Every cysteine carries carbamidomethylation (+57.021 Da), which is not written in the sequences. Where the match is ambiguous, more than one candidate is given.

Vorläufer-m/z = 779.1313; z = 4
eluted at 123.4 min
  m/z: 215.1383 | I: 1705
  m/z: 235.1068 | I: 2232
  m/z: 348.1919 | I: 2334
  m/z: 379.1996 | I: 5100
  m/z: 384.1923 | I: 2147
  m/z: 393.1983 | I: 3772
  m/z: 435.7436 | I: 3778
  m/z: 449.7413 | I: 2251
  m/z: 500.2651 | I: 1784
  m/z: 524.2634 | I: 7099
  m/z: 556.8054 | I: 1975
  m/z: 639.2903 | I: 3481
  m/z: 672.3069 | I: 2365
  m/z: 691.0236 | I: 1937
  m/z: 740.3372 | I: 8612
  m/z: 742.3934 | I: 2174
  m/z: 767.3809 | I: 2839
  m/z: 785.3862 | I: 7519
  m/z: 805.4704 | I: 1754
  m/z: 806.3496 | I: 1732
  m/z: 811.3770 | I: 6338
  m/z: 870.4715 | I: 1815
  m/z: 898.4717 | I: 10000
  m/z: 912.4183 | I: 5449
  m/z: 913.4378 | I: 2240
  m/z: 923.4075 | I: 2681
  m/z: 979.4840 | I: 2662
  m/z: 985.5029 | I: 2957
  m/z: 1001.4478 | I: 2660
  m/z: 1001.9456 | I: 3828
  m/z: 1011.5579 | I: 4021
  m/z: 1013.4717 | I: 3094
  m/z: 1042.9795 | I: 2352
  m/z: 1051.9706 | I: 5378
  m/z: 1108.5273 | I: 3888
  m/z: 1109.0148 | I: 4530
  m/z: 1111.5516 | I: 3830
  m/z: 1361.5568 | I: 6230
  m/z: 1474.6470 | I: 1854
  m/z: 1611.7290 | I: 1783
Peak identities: y4 (524.2634), y5 +D (639.2903), y6 +T (740.3372), y7 +A (811.3770), y8 +T (912.4183), y9 +T (1013.4717), y12 +GCM (1361.5568), y13 +I (1474.6470), y14 +H (1611.7290), y14^2 (806.3496), y16^2 +YA (923.4075), y18^2 +GV (1001.4478), y19^2 +T (1051.9706), y20^2 +I (1108.5273), b6 (672.3069), b7 +L (785.3862), b7^2 (393.1983), b8 +I (898.4717), b8^2 (449.7413), b9 +I (1011.5579), b10^2 +T (556.8054), b18^2 (985.5029), y19-H2O^2 (1042.9795), b7-H2O (767.3809), b7-H2O^2 (384.1923), int. IT (215.1383), int. YA (235.1068), y18^2 M+1 (1001.9456)
Candidate: ESGRNQLIITGVYAHIGCMTTATDAFMR (confident, 99%)
Molecular formula: C132H213N39O42S3 | Mass error: +2.2 ppm | Explained intensity: 76% | Backbone bonds with an ion: 16 of 27 | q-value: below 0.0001 | Protein's organism: Escherichia coli | Measured neutral mass: 3112.496 Da

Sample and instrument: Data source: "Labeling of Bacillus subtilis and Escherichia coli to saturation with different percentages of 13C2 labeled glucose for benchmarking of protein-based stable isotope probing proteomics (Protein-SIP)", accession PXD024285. Species in the dataset: Escherichia coli and Bacillus subtilis subsp. subtilis 6051-HGW. The protease here was trypsin. MS instrument: Q Exactive Plus | fragmentation: HCD.